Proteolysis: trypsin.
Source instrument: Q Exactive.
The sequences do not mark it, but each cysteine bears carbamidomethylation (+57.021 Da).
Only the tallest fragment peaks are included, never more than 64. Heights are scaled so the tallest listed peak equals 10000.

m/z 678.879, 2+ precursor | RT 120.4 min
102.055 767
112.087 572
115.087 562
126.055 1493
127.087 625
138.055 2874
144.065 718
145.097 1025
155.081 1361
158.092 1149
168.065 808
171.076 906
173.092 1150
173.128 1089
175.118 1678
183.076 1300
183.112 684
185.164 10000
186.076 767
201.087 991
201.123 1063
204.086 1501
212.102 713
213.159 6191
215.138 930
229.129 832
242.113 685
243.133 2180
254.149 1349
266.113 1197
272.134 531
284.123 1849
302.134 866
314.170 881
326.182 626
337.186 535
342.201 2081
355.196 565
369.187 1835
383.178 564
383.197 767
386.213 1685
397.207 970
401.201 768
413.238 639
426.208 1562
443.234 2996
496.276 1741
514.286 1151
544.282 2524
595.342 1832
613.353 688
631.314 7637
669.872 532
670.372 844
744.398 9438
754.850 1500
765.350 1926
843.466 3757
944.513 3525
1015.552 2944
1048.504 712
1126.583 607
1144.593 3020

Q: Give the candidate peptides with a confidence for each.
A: VLEATVISTGPGGR
Probability: 99%
Alternative assignments: n/a

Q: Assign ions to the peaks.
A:
175.118: y_1
386.213: y_4
443.234: y_5
544.282: y_6
631.314: y_7
744.398: y_8
843.466: y_9
944.513: y_10
1015.552: y_11
1144.593: y_12
213.159: b_2
342.201: b_3
413.238: b_4
514.286: b_5
613.353: b_6
158.092: y_1-NH3
272.134: y_3-NH3
369.187: y_4-NH3
426.208: y_5-NH3
1126.583: y_12-H2O
496.276: b_5-H2O
595.342: b_6-H2O
185.164: a_2
669.872: p-H2O++
127.087: internal-GP-CO
145.097: internal-AT-CO
155.081: internal-GP
173.092: internal-AT
173.128: internal-TV-CO
183.076: internal-EA-H2O
183.112: internal-TV-H2O
201.087: internal-EA
201.123: internal-TV
212.102: internal-GPG
215.138: internal-LE-CO
243.133: internal-LE
284.123: internal-EAT-H2O
302.134: internal-EAT
314.170: internal-LEA
401.201: internal-EATV
102.055: imm(E)
112.087: imm(R-NH3)
670.372: p-H2O++ isotope

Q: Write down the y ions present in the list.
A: y1, y4, y5, y6, y7, y8, y9, y10, y11 and y12.

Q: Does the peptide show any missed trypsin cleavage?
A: No, none.